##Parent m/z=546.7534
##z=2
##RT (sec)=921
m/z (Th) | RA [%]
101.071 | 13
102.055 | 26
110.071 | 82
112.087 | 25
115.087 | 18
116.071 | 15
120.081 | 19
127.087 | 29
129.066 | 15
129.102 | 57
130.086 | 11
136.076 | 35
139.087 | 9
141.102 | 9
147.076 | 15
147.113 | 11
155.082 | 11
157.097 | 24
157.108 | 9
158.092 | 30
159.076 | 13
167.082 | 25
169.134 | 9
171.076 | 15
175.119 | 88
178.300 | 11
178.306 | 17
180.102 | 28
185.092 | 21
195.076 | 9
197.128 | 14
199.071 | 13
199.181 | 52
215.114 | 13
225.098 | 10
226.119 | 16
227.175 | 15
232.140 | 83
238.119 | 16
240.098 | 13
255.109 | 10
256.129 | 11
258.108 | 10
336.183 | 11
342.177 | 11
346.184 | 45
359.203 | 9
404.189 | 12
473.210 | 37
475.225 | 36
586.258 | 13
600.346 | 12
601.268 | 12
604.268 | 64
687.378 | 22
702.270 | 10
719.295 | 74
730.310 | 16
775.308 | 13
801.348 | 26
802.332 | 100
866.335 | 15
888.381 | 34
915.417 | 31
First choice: ILM[+15.9949]DEEGNR
Assignment confidence: 99%
Mods: oxidation on M3 | Chemical formula: C43H73N13O18S | Monoisotopic mass: 1091.4917 Da | Share of listed intensity explained: 41% | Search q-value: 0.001 | Observed mass: 1091.492 Da
Explained peaks:
175.119 → y1
346.184 → y3
475.225 → y4
238.119 → y4++
604.268 → y5
719.295 → y6
866.335 → y7
227.175 → b2
157.108 → y1-H2O
158.092 → y1-NH3
586.258 → y5-H2O
702.270 → y6-NH3
802.332 → y7-CH4SO
915.417 → y8-CH4SO
199.181 → a2
102.055 → imm E
112.087 → imm R-NH3

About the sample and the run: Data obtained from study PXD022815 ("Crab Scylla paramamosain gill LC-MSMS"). The sample was taken from Scylla paramamosain. The proteins underwent trypsin digestion. How were the spectra acquired? On Orbitrap Fusion Lumos, using HCD.